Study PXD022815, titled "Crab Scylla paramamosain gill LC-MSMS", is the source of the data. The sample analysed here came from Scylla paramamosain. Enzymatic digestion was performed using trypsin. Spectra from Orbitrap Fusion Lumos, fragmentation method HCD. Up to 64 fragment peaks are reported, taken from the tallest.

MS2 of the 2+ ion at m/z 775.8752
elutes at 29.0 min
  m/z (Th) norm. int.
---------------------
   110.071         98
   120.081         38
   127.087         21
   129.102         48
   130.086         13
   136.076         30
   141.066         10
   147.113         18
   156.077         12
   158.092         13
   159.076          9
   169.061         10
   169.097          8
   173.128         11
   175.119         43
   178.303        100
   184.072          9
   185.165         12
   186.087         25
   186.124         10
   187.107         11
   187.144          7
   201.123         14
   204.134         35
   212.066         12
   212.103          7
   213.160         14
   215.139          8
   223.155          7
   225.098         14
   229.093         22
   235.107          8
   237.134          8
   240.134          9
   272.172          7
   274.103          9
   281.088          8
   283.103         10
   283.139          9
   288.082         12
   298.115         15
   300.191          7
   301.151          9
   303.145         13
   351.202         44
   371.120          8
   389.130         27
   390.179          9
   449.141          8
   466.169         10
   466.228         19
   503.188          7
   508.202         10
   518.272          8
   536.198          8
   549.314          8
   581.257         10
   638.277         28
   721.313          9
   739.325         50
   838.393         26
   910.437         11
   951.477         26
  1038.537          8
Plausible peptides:
1. ANNNSVLVTGDDFGK, near certain
PTMs: none
Elemental formula: C65H103N19O25
Calculated mass: 1549.7372 Da
Precursor error: -0.9 ppm
Share of listed intensity explained: 45%
Protein: Echinoderm microtubule-associated protein-like 2 (O3P69_016056, A0AAW0T9S6)
Location: 866-880
Species: Scylla paramamosain
Measured neutral mass: 1549.736 Da
Labelled peaks: 739.325 -> y7, 129.102 -> y1-18, 351.202 -> y3, 120.081 -> imm F, 204.134 -> y2, 638.277 -> y6, 389.130 -> int. TGDD, 951.477 -> y9, 838.393 -> y8, 186.087 -> b2, 466.228 -> y4, 147.113 -> y1, 158.092 -> a2, 130.086 -> y1-17, 288.082 -> int. GDD, 187.107 -> y2-17, 169.061 -> b2-17, 186.124 -> y2-18, 283.103 -> b3-17, 581.257 -> y5, 274.103 -> int. TGD, 301.151 -> int. NSV, 283.139 -> int. NSV-18, 721.313 -> y7-18, 300.191 -> int. SVL